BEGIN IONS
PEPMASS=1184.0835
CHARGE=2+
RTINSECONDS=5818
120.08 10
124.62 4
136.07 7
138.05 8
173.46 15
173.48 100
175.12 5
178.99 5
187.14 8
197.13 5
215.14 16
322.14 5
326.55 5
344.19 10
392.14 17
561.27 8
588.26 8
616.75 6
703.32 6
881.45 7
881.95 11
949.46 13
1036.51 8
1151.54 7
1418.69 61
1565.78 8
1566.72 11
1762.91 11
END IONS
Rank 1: TLFEDPVFPAVDQSLFSQGNR (0.90)
PTMs: none; Chemical formula: C107H159N27O34; Mass error: -0.8 ppm; Matched intensity: 54%; Backbone bonds with an ion: 9 of 20; Neutral mass: 2366.152 Da; Residues whose order the peaks leave open: T1-L2, F3-D5, P9-V11, Q13-F16, S17-N20
Labelled peaks: 120.08 [Imm-F] | 175.12 [y1] | 187.14 [a2] | 197.13 [b2-H2O] | 215.14 [b2] | 344.19 [b3-H2O] | 392.14 [int FED] | 561.27 [y5] | 588.26 [b5-H2O] | 703.32 [b6] | 881.45 [y16++] | 881.95 [y16++ 13C] | 949.46 [b8] | 1036.51 [y9] | 1151.54 [y10] | 1418.69 [y13] | 1565.78 [y14]

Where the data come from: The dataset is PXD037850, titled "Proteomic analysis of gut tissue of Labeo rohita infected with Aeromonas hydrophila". In terms of species, the sample is from Labeo rohita. The sample: material: intestine tissue; treatment: vehicle (PBS injection); time: 48 hours post infection. The protease used was trypsin. Acquisition details: instrument Orbitrap Fusion, fragmentation HCD.